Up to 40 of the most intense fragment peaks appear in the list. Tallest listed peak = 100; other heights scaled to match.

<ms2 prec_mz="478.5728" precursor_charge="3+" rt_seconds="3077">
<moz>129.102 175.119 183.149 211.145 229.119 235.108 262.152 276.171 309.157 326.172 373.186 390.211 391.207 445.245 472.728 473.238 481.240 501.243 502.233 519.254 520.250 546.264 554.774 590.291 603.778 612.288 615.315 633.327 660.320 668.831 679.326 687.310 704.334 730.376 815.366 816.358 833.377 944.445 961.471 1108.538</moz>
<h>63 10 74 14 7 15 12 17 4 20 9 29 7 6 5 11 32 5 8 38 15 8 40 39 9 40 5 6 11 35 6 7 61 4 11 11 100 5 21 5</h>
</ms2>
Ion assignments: 175.119 [y1], 183.149 [a2], 211.145 [b2], 229.119 [LD internal], 262.152 [y2], 276.171 [FK internal], 326.172 [b3], 373.186 [y3-17], 390.211 [y3], 445.245 [a4], 472.728 [y8-17^2], 473.238 [b4], 481.240 [y8^2], 501.243 [y4-18], 519.254 [y4], 546.264 [y9-17^2], 554.774 [y9^2], 590.291 [y5], 603.778 [y10-17^2], 612.288 [y10^2], 660.320 [y11-17^2], 668.831 [y11^2], 687.310 [y6-17], 704.334 [y6], 730.376 [b6], 815.366 [y7-18], 816.358 [y7-17], 833.377 [y7], 944.445 [y8-17], 961.471 [y8], 1108.538 [y9]
Ranked matches:
#1 PLDFKENAEQSR, probability 99%
Modifications: none | Theoretical neutral mass: 1432.6947 Da | Bond coverage: 11 of 11 | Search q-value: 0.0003 | Measured neutral mass: 1432.697 Da | Peptide ends: one end was not made by the enzyme

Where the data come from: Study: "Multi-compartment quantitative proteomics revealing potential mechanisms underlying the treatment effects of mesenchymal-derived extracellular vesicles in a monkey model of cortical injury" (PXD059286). Derived from Macaca mulatta. Sample conditions: material: depleted plasma; health: cortical injury of primary motor cortex; time: 14 days after injury (before second infusion). The protease here was trypsin. The measurements used Orbitrap Fusion Lumos as the mass spectrometer and HCD for fragmentation.